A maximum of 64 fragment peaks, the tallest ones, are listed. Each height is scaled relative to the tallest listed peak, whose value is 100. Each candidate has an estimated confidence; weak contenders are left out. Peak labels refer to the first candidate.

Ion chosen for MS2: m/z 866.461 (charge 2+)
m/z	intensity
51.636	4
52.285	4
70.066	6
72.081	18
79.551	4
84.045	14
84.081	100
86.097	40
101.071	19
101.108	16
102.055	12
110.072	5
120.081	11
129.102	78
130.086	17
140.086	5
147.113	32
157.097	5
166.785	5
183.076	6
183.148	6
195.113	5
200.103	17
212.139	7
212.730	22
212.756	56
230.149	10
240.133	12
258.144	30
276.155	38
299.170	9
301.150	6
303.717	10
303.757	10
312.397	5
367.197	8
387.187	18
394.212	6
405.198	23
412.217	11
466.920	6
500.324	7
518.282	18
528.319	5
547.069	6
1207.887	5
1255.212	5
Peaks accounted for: 147.113 [y1]; 276.155 [y2]; 405.198 [y3]; 518.282 [y4]; 230.149 [b2]; 528.319 [b5]; 129.102 [y1-H2O]; 130.086 [y1-NH3]; 258.144 [y2-H2O]; 387.187 [y3-H2O]; 212.139 [b2-H2O]; 412.217 [b4-NH3]; 101.108 [a1]; 299.170 [AQV internal]; 301.150 [TAQ internal]; 72.081 [imm V]; 84.045 [imm E-H2O]; 84.081 [imm K-NH3]; 86.097 [imm L/I]; 101.071 [imm Q]; 102.055 [imm E]
Assignment: KTAQVQSEQTLLEEK
Estimated confidence: high
Modified residues: none | Share of listed intensity explained: 68% | Cleavages seen: 6 of 14 | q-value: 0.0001 | Protein: Endonuclease MutS2 (mutS2, A0A3F3H1U5) | Residues: 544-558 | Measured neutral mass: 1730.907 Da | Order taken from the database: K1-T2, A3-V5, Q6-L11

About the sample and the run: The origin of the sample is Fructobacillus tropaeoli. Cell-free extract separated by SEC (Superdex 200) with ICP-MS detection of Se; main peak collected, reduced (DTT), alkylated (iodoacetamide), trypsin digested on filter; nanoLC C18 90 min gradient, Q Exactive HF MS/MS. Experimental condition: strain: CRL 2034; material: cell-free extract; medium: MRSf; time: 24 h growth; extract: size-exclusion chromatography selenium peak fraction, trypsin digest. Proteolysis was carried out with trypsin. The instrument in this experiment was Q Exactive HF; ions were fragmented by HCD.